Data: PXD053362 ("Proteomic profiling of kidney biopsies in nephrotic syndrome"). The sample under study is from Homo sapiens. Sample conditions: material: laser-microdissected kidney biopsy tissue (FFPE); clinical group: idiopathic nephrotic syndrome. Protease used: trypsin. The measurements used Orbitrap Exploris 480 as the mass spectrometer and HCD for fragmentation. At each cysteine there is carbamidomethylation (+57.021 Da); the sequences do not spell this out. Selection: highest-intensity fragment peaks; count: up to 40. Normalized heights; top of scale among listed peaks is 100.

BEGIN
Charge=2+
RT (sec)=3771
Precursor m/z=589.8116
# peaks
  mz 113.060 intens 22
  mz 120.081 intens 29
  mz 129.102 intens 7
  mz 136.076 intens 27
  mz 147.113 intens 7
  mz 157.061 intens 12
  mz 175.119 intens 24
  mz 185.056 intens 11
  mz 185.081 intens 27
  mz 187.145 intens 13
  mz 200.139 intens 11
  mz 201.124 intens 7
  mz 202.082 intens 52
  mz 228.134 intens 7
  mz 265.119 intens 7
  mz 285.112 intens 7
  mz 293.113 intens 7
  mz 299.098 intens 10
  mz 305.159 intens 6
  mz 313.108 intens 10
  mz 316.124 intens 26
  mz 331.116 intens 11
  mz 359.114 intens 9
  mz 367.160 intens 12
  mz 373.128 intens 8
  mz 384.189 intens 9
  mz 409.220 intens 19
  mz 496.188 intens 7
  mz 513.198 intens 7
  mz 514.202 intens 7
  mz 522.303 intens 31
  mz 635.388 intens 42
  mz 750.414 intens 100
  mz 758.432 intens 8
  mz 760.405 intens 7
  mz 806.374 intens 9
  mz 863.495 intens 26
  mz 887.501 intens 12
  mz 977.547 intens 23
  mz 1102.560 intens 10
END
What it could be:
#1 SNNIDIISFR [0.99]
Precursor mass error: -0.4 ppm
Share of listed intensity explained: 62%
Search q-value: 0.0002
Organism: Homo sapiens
Measured neutral mass: 1177.609 Da
Peptide ends: one end was not made by the enzyme
Order not fixed by the main ion series: S1-N2, S8-F9
Ion assignments:
  750.414 y6
  202.082 b2
  635.388 y5
  522.303 y4
  120.081 imm(F)
  316.124 b3
  863.495 y7
  175.119 y1
  977.547 y8
  409.220 y3
  200.139 internal NI-CO
  185.056 b2-NH3
  299.098 b3-NH3
  201.124 internal IS
  228.134 internal NI
  305.159 y2-NH3